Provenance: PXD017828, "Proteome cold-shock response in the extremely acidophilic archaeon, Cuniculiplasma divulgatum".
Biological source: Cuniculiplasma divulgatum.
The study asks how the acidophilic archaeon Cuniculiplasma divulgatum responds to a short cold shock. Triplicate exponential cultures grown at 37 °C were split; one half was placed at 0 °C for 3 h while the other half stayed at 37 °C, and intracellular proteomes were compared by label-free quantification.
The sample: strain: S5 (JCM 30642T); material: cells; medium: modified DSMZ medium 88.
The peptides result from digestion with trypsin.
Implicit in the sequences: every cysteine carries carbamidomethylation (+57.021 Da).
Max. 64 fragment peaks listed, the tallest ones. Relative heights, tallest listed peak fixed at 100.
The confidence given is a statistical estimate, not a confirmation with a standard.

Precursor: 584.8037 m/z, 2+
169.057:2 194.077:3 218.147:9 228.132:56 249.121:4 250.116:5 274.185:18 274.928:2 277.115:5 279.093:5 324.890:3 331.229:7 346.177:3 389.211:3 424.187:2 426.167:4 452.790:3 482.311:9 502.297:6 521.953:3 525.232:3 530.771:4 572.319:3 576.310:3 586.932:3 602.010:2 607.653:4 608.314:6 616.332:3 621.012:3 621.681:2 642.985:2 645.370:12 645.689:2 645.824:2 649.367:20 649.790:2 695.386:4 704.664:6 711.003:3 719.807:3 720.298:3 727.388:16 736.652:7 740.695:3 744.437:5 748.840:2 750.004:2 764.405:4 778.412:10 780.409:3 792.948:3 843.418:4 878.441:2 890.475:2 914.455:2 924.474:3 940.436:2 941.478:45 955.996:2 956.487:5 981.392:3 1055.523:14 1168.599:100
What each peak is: y2 274.185, y3 389.211, y4 502.297, y5 649.367, y6 778.412, y7 941.478, y8 1055.523, b2 228.132, precursor 1168.599
Call: INYEFLDVR
Reliability: near certain, 99%
Formula: C54H81N13O16
Calculated mass: 1167.5924 Da
Mass error: +0.4 ppm
Bond coverage: 7 of 8
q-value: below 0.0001
Organism: Cuniculiplasma divulgatum
Measured neutral mass: 1167.593 Da